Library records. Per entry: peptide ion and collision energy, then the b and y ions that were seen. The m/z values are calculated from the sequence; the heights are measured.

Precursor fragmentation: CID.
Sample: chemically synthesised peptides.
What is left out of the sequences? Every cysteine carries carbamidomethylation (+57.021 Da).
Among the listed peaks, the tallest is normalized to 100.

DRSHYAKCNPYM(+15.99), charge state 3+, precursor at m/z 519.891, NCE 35
(166.053 9.3) <y(1)>
(180.087 0.3) <b(3)²⁺>
(248.617 2.1) <b(4)²⁺>
(272.135 1.2) <b(2)>
(329.117 3.6) <y(2)>
(330.148 9.2) <b(5)²⁺>
(359.167 1.0) <b(3)>
(365.667 6.2) <b(6)²⁺>
(414.673 0.9) <y(6)²⁺>
(426.169 10.4) <y(3)>
(450.191 10.3) <y(7)²⁺>
(496.226 31.8) <b(4)>
(531.723 5.3) <y(8)²⁺>
(540.212 2.3) <y(4)>
(566.751 13.9) <b(9)²⁺>
(615.278 12.0) <b(10)²⁺>
(659.290 5.5) <b(5)>
(696.809 100.0) <b(11)²⁺>
(700.243 1.8) <y(5)>
(721.819 1.0) <y(11)²⁺>
(730.327 6.2) <b(6)>
(828.338 6.2) <y(6)>
(858.422 0.5) <b(7)>
(899.375 6.1) <y(7)>
(1018.452 0.1) <b(8)>
(1062.438 0.8) <y(8)>
(1132.495 0.2) <b(9)>
(1199.497 0.1) <y(9)>

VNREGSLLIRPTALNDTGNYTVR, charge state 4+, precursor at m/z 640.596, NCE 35
(214.119 0.9) <b(2)>
(250.135 0.8) <b(4)²⁺>
(269.653 1.5) <y(4)²⁺>
(274.187 3.9) <y(2)>
(278.646 1.3) <b(5)²⁺>
(322.162 0.9) <b(6)²⁺>
(326.674 2.9) <y(5)²⁺>
(355.185 2.3) <y(6)²⁺>
(370.220 2.5) <b(3)>
(375.235 18.4) <y(3)>
(378.704 1.7) <b(7)²⁺>
(380.228 1.3) <b(10)³⁺>
(405.709 4.5) <y(7)²⁺>
(412.579 2.6) <b(11)³⁺>
(435.246 5.5) <b(8)²⁺>
(446.261 2.3) <b(12)³⁺>
(463.222 9.1) <y(8)²⁺>
(469.940 2.6) <b(13)³⁺>
(491.788 3.2) <b(9)²⁺>
(499.262 0.8) <b(4)>
(507.635 6.4) <b(14)³⁺>
(520.244 11.8) <y(9)²⁺>
(538.298 21.4) <y(4)>
(545.649 17.6) <b(15)³⁺>
(556.284 3.7) <b(5)>
(564.301 7.4) <y(15)³⁺>
(569.838 20.1) <b(10)²⁺>
(583.992 53.9) <b(16)³⁺>
(612.304 42.0) <y(11)²⁺>
(617.674 100.0) <b(17)³⁺>
(636.681 0.2) <b(18)³⁺>
(639.690 0.3) <y(17)³⁺>
(643.316 0.8) <b(6)>
(652.341 12.5) <y(5)>
(662.828 7.4) <y(12)²⁺>
(668.701 25.1) <y(18)³⁺>
(668.888 25.1) <b(12)²⁺>
(674.696 11.0) <b(19)³⁺>
(687.708 2.8) <y(19)³⁺>
(704.407 36.6) <b(13)²⁺>
(709.363 46.2) <y(6)>
(711.355 5.0) <y(13)²⁺>
(729.050 40.1) <b(20)³⁺>
(760.949 85.0) <b(14)²⁺>
(762.733 15.4) <b(21)³⁺>
(782.756 3.8) <y(21)³⁺>
(789.405 5.8) <y(14)²⁺>
(795.756 9.2) <b(22)³⁺>
(810.410 26.8) <y(7)>
(817.970 33.6) <b(15)²⁺>
(845.947 9.9) <y(15)²⁺>
(869.484 3.2) <b(8)>
(875.484 36.9) <b(16)²⁺>
(902.489 3.9) <y(16)²⁺>
(925.437 11.7) <y(8)>
(926.008 11.7) <b(17)²⁺>
(954.518 7.6) <b(18)²⁺>
(959.031 0.6) <y(17)²⁺>
(982.568 0.7) <b(9)>
(1002.547 3.5) <y(18)²⁺>
(1011.540 4.7) <b(19)²⁺>
(1039.480 2.7) <y(9)>
(1093.072 0.2) <b(20)²⁺>
(1095.579 0.2) <y(20)²⁺>
(1138.669 0.1) <b(10)>
(1152.564 0.4) <y(10)>
(1173.630 0.4) <y(21)²⁺>
(1235.722 0.1) <b(11)>

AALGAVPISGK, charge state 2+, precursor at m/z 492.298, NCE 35
(143.081 1.4) <b(2)>
(147.113 1.4) <y(1)>
(204.134 0.9) <y(2)>
(251.155 0.9) <y(5)²⁺>
(256.166 12.8) <b(3)>
(291.166 4.1) <y(3)>
(313.187 8.6) <b(4)>
(336.208 0.3) <y(7)²⁺>
(384.224 22.1) <b(5)>
(404.250 1.8) <y(4)>
(421.261 100.0) <y(9)²⁺>
(456.779 7.5) <y(10)²⁺>
(483.293 90.0) <b(6)>
(501.303 43.6) <y(5)>
(580.345 1.3) <b(7)>
(600.372 63.8) <y(6)>
(671.409 22.1) <y(7)>
(693.429 3.8) <b(8)>
(728.430 62.2) <y(8)>
(780.461 2.9) <b(9)>
(837.483 2.2) <b(10)>
(841.514 12.2) <y(9)>
(912.551 0.2) <y(10)>

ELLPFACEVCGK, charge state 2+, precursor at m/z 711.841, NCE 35
(204.134 0.3) <y(2)>
(243.134 6.9) <b(2)>
(356.218 6.9) <b(3)>
(364.165 4.4) <y(3)>
(412.175 0.1) <y(7)²⁺>
(453.271 0.5) <b(4)>
(463.233 1.9) <y(4)>
(485.710 0.5) <y(8)²⁺>
(534.236 100.0) <y(9)²⁺>
(590.778 29.8) <y(10)²⁺>
(592.276 5.3) <y(5)>
(600.339 1.5) <b(5)>
(647.320 0.9) <y(11)²⁺>
(671.376 16.2) <b(6)>
(752.307 12.1) <y(6)>
(823.344 10.7) <y(7)>
(831.407 1.4) <b(7)>
(960.450 1.3) <b(8)>
(970.412 3.8) <y(8)>
(1059.518 2.7) <b(9)>
(1067.465 85.1) <y(9)>
(1180.549 4.3) <y(10)>
(1219.549 1.9) <b(10)>
(1276.570 0.8) <b(11)>
(1293.633 0.1) <y(11)>

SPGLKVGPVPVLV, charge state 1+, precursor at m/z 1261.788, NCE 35
(355.198 0.8) <b(4)>
(427.292 8.3) <y(4)>
(483.293 2.8) <b(5)>
(526.360 0.2) <y(5)>
(582.361 18.6) <b(6)>
(623.413 3.8) <y(6)>
(639.382 6.4) <b(7)>
(680.434 10.8) <y(7)>
(736.435 2.7) <b(8)>
(779.503 16.2) <y(8)>
(835.504 67.1) <b(9)>
(907.598 13.1) <y(9)>
(932.556 3.1) <b(10)>
(1020.682 11.8) <y(10)>
(1031.625 54.8) <b(11)>
(1077.703 100.0) <y(11)>
(1144.709 61.5) <b(12)>
(1174.756 5.3) <y(12)>

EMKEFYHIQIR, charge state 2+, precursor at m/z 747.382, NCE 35
(261.090 1.2) <b(2)>
(288.203 10.9) <y(2)>
(333.152 0.2) <b(5)²⁺>
(389.185 4.1) <b(3)>
(415.238 0.7) <y(6)²⁺>
(416.262 39.7) <y(3)>
(483.213 2.9) <b(7)²⁺>
(518.228 21.6) <b(4)>
(529.346 53.0) <y(4)>
(553.293 10.4) <y(8)²⁺>
(603.784 1.5) <b(9)²⁺>
(617.341 70.5) <y(9)²⁺>
(660.326 3.4) <b(10)²⁺>
(665.296 12.9) <b(5)>
(666.405 90.8) <y(5)>
(682.861 72.7) <y(10)²⁺>
(828.360 12.6) <b(6)>
(829.468 87.2) <y(6)>
(965.419 14.2) <b(7)>
(976.536 100.0) <y(7)>
(1078.503 25.4) <b(8)>
(1105.579 63.1) <y(8)>
(1206.561 3.2) <b(9)>
(1233.674 6.1) <y(9)>
(1319.645 14.2) <b(10)>

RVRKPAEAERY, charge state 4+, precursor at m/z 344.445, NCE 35
(138.097 0.4) <b(3)³⁺>
(180.796 0.3) <b(4)³⁺>
(182.081 3.1) <y(1)>
(206.643 2.5) <b(3)²⁺>
(213.147 0.5) <b(5)³⁺>
(236.826 3.6) <b(6)³⁺>
(256.177 0.6) <b(2)>
(269.635 6.3) <y(4)²⁺>
(270.690 19.0) <b(4)²⁺>
(279.840 9.9) <b(7)³⁺>
(303.519 100.0) <b(8)³⁺>
(319.216 3.0) <b(5)²⁺>
(321.835 0.3) <y(8)³⁺>
(334.156 3.5) <y(5)²⁺>
(338.182 12.0) <y(2)>
(346.533 0.7) <b(9)³⁺>
(354.735 11.0) <b(6)²⁺>
(373.868 0.2) <y(9)³⁺>
(398.567 21.4) <b(10)³⁺>
(406.891 0.1) <y(10)³⁺>
(412.278 1.2) <b(3)>
(418.201 0.9) <y(7)²⁺>
(419.256 13.9) <b(7)²⁺>
(454.775 5.1) <b(8)²⁺>
(467.225 27.0) <y(3)>
(482.248 0.6) <y(8)²⁺>
(519.296 0.8) <b(9)²⁺>
(538.262 32.1) <y(4)>
(540.373 1.2) <b(4)>
(560.299 0.1) <y(9)²⁺>
(609.833 0.1) <y(10)²⁺>
(637.426 0.1) <b(5)>
(667.305 2.1) <y(5)>
(738.342 0.1) <y(6)>
(835.394 0.1) <y(7)>

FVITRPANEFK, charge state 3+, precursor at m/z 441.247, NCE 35
(147.113 0.9) <y(1)>
(212.116 0.1) <y(3)²⁺>
(247.144 100.0) <b(2)>
(269.137 0.2) <y(4)²⁺>
(294.181 18.5) <y(2)>
(309.192 5.6) <b(5)²⁺>
(353.182 2.3) <y(6)²⁺>
(357.719 0.2) <b(6)²⁺>
(360.228 7.0) <b(3)>
(393.237 0.4) <b(7)²⁺>
(423.224 2.2) <y(3)>
(431.233 6.5) <y(7)²⁺>
(450.259 0.3) <b(8)²⁺>
(461.276 1.1) <b(4)>
(514.780 16.4) <b(9)²⁺>
(587.833 31.2) <y(10)²⁺>
(588.314 21.1) <b(10)²⁺>
(608.304 0.4) <y(5)>
(617.377 1.6) <b(5)>
(705.357 4.9) <y(6)>
(714.430 0.1) <b(6)>
(785.467 0.6) <b(7)>
(861.458 0.1) <y(7)>
(899.510 0.1) <b(8)>
(1028.552 0.1) <b(9)>

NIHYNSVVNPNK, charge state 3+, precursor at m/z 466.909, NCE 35
(131.081 0.1) <y(2)²⁺>
(147.113 1.1) <y(1)>
(179.608 0.1) <y(3)²⁺>
(183.100 1.1) <b(3)²⁺>
(228.134 2.4) <b(2)>
(236.629 1.6) <y(4)²⁺>
(261.156 1.1) <y(2)>
(286.164 16.2) <y(5)²⁺>
(321.653 2.4) <b(5)²⁺>
(335.698 2.8) <y(6)²⁺>
(358.208 13.0) <y(3)>
(365.169 8.6) <b(6)²⁺>
(365.193 8.6) <b(3)>
(379.214 2.8) <y(7)²⁺>
(414.704 32.5) <b(7)²⁺>
(436.235 2.1) <y(8)²⁺>
(472.251 10.4) <y(4)>
(517.767 0.4) <y(9)²⁺>
(521.259 7.4) <b(9)²⁺>
(528.257 0.6) <b(4)>
(569.786 1.2) <b(10)²⁺>
(571.320 100.0) <y(5)>
(586.296 5.8) <y(10)²⁺>
(642.299 3.6) <b(5)>
(670.388 5.3) <y(6)>
(729.331 12.7) <b(6)>
(757.420 1.2) <y(7)>
(828.400 10.5) <b(7)>
(927.468 0.9) <b(8)>

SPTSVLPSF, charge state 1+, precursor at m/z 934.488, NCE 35
(286.140 1.4) <b(3)>
(350.171 9.5) <y(3)>
(373.172 1.5) <b(4)>
(463.255 22.6) <y(4)>
(472.240 15.3) <b(5)>
(562.324 0.8) <y(5)>
(585.324 100.0) <b(6)>
(649.356 1.0) <y(6)>
(682.377 3.6) <b(7)>
(750.403 2.9) <y(7)>
(769.409 11.3) <b(8)>
(847.456 0.3) <y(8)>

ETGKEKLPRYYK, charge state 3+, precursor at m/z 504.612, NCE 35
(147.113 1.4) <y(1)>
(231.098 0.8) <b(2)>
(237.123 0.1) <y(3)²⁺>
(288.119 0.2) <b(3)>
(310.176 1.1) <y(2)>
(315.174 0.5) <y(4)²⁺>
(337.179 0.3) <b(6)²⁺>
(363.700 14.7) <y(5)²⁺>
(393.721 0.8) <b(7)²⁺>
(416.214 0.9) <b(4)>
(420.242 11.6) <y(6)²⁺>
(442.248 0.4) <b(8)²⁺>
(473.239 2.6) <y(3)>
(484.290 35.8) <y(7)²⁺>
(520.298 0.5) <b(9)²⁺>
(545.257 2.6) <b(5)>
(548.811 13.1) <y(8)²⁺>
(601.830 1.2) <b(10)²⁺>
(612.859 2.7) <y(9)²⁺>
(629.341 1.0) <y(4)>
(641.369 17.4) <y(10)²⁺>
(673.352 1.2) <b(6)>
(683.362 100.0) <b(11)²⁺>
(726.393 27.1) <y(5)>
(786.436 0.5) <b(7)>
(839.477 4.1) <y(6)>
(967.572 0.4) <y(7)>
(1096.615 0.1) <y(8)>

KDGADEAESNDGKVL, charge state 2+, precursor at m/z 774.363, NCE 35
(231.170 0.8) <y(2)>
(244.129 1.7) <b(2)>
(301.151 1.1) <b(3)>
(344.151 0.2) <b(7)²⁺>
(359.265 1.6) <y(3)>
(372.188 1.2) <b(4)>
(416.287 7.1) <y(4)>
(431.219 0.4) <y(8)²⁺>
(452.188 0.5) <b(9)²⁺>
(487.215 9.6) <b(5)>
(509.210 0.4) <b(10)²⁺>
(531.259 1.2) <y(10)²⁺>
(531.314 1.2) <y(5)>
(566.723 0.6) <b(11)²⁺>
(595.234 1.9) <b(12)²⁺>
(616.257 6.6) <b(6)>
(624.291 0.7) <y(12)²⁺>
(645.357 2.5) <y(6)>
(652.802 0.5) <y(13)²⁺>
(659.281 17.7) <b(13)²⁺>
(687.294 8.0) <b(7)>
(708.815 100.0) <b(14)²⁺>
(710.315 7.7) <y(14)²⁺>
(732.389 7.9) <y(7)>
(816.337 16.8) <b(8)>
(861.431 2.9) <y(8)>
(903.369 4.2) <b(9)>
(932.468 5.0) <y(9)>
(1017.412 4.8) <b(10)>
(1061.511 9.9) <y(10)>
(1132.439 22.6) <b(11)>
(1176.538 2.1) <y(11)>
(1189.460 12.8) <b(12)>
(1247.575 0.5) <y(12)>
(1304.596 5.3) <y(13)>
(1317.555 8.0) <b(13)>
(1419.623 5.8) <y(14)>

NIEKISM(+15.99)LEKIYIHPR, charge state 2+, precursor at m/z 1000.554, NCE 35
(357.177 7.9) <b(3)>
(409.231 36.0) <y(3)>
(485.272 4.8) <b(4)>
(522.315 14.7) <y(4)>
(528.303 0.4) <y(8)²⁺>
(598.356 28.3) <b(5)>
(601.826 0.2) <b(10)²⁺>
(658.363 1.8) <y(10)²⁺>
(658.368 1.8) <b(11)²⁺>
(685.378 100.0) <y(5)>
(685.388 100.0) <b(6)>
(758.421 6.2) <y(12)²⁺>
(796.442 1.8) <b(13)²⁺>
(798.462 47.2) <y(6)>
(822.469 37.2) <y(13)²⁺>
(832.423 5.0) <b(7)>
(864.971 3.4) <b(14)²⁺>
(886.990 25.7) <y(14)²⁺>
(926.557 57.8) <y(7)>
(943.532 7.9) <y(15)²⁺>
(945.507 6.4) <b(8)>
(1055.600 28.1) <y(8)>
(1074.550 13.6) <b(9)>
(1168.684 26.0) <y(9)>
(1202.645 14.9) <b(10)>
(1315.719 34.7) <y(10)>
(1315.729 34.7) <b(11)>
(1402.751 44.2) <y(11)>
(1478.792 6.3) <b(12)>
(1515.835 17.1) <y(12)>
(1591.876 32.6) <b(13)>
(1643.930 2.0) <y(13)>
(1728.935 19.7) <b(14)>
(1772.973 1.1) <y(14)>
(1825.988 1.8) <b(15)>